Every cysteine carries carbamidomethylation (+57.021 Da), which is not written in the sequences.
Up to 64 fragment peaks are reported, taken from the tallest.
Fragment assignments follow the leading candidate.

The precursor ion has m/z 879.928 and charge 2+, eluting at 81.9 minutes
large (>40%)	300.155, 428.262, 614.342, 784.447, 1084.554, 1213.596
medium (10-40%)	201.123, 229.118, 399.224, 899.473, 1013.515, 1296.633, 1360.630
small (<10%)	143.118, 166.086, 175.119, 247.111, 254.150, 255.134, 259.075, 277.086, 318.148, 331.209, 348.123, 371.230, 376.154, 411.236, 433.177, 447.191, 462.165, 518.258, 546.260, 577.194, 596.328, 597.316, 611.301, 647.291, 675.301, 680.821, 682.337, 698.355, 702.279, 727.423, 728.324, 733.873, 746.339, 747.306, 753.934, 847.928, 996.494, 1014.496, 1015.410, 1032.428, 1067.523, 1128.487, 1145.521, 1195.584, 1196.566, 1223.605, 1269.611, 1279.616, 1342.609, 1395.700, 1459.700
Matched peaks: y1 +R at 175.119, y3 +GV at 331.209, y4 +P at 428.262, y5 +W at 614.342, y6 +I at 727.423, y7 +G at 784.447, y8 +D at 899.473, y9 +N at 1013.515, y10 +A at 1084.554, y11 +E at 1213.596, y12 +M[+15.9949] at 1360.630, y12 2+ at 680.821, y13 +V at 1459.700, b2 +DL at 229.118, b3 +A at 300.155, b4 +V at 399.224, b5 +M[+15.9949] at 546.260, b6 +E at 675.301, b7 +A at 746.339, b10 +NDG at 1032.428, b11 +I at 1145.521, y4-NH3 at 411.236, y5-NH3 at 597.316, y9-NH3 at 996.494, y10-NH3 at 1067.523, y11-H2O at 1195.584, y11-NH3 at 1196.566, y12-CH4SO at 1296.633, y12-H2O at 1342.609, y13-CH4SO at 1395.700, b6-CH4SO at 611.301, b7-CH4SO at 682.337, b7-H2O at 728.324, b10-NH3 at 1015.410, b11-NH3 at 1128.487, a2 at 201.123, a4 at 371.230, prec-CH4SO 2+ at 847.928, int. VM[+15.9949] at 247.111, int. PGV at 254.150, int. M[+15.9949]E-H2O at 259.075, int. M[+15.9949]E at 277.086, int. AVM[+15.9949] at 318.148, int. M[+15.9949]EA at 348.123, int. VM[+15.9949]E at 376.154, int. AVM[+15.9949]E at 447.191, int. M[+15.9949]EAN at 462.165
Proposed sequence: DLAVM[+15.9949]EANDGIWPGVR
Posterior probability: 0.99
Modifications: oxidation on M5 | Calculated monoisotopic mass: 1757.8407 Da | Intensity explained: 94% | Cleavages seen: 13 of 15 | Protein match: GYF domain-containing protein (KIW84_076767, A0A9D4VXE0) | Residues: 377-392 | Species: Pisum sativum | Order taken from the database: D1-L2, G14-V15

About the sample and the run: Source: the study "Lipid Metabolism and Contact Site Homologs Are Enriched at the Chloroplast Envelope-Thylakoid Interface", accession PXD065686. The material is from Lathyrus oleraceus. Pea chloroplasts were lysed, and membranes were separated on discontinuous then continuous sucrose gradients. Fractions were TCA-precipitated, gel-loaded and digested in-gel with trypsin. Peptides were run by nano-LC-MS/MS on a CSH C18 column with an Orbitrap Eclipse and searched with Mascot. Sample conditions: material: chloroplast membrane fraction; extract: sucrose gradient membrane fraction, in-gel tryptic digest. Digestion protease: trypsin. Data acquired on Orbitrap Eclipse.